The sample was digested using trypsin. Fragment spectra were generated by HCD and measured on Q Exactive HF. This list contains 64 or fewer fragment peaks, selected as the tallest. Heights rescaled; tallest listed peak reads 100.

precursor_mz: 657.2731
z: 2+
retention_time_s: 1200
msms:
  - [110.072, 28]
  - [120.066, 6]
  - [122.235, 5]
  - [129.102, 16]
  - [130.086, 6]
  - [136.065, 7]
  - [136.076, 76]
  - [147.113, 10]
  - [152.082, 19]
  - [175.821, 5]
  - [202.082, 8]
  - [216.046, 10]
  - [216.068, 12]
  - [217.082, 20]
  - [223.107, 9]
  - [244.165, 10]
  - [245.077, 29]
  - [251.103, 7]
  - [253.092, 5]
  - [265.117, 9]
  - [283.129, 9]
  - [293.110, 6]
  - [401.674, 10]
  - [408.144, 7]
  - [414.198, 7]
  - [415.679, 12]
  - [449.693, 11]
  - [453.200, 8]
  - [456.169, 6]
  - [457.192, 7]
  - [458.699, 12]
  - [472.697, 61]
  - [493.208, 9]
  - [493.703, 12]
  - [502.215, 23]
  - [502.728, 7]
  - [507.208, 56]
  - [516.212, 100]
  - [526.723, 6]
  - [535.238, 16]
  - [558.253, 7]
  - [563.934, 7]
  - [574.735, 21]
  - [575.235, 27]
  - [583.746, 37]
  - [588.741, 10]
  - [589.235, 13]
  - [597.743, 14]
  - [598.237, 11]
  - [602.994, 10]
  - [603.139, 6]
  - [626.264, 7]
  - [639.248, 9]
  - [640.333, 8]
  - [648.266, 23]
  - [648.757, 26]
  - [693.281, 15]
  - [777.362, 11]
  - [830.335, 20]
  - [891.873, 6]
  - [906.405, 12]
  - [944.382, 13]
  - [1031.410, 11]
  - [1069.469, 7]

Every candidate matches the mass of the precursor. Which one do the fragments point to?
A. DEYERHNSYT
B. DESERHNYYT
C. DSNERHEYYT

A
Matched b and y ions: 16 for A, 8 for B and 6 for C.

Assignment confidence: 0.99
Explained peaks: y(1)+ +T 120.07 | y(2)+ +Y 283.13 | y(6)+ 777.36 | y(7)+ +E 906.41 | y(8)+ +Y 1069.47 | y(8)++ 535.24 | b(2)+ +DE 245.08 | b(3)+ +Y 408.14 | b(5)+ +ER 693.28 | b(6)+ +H 830.34 | b(6)++ 415.68 | b(7)+ +N 944.38 | b(7)++ 472.70 | b(8)+ +S 1031.41 | b(8)++ 516.21 | b(9)++ +Y 597.74 | y(2)-H2O+ 265.12 | y(8)-NH3++ 526.72 | b(8)-H2O++ 507.21 | b(9)-H2O++ 588.74 | b(9)-NH3++ 589.24 | a(2)+ 217.08 | prec-H2O++ 648.27 | prec-NH3++ 648.76 | NS internal 202.08 | SY-CO internal 223.11 | SY internal 251.10 | EY internal 293.11 | H immonium 110.07 | Y immonium 136.08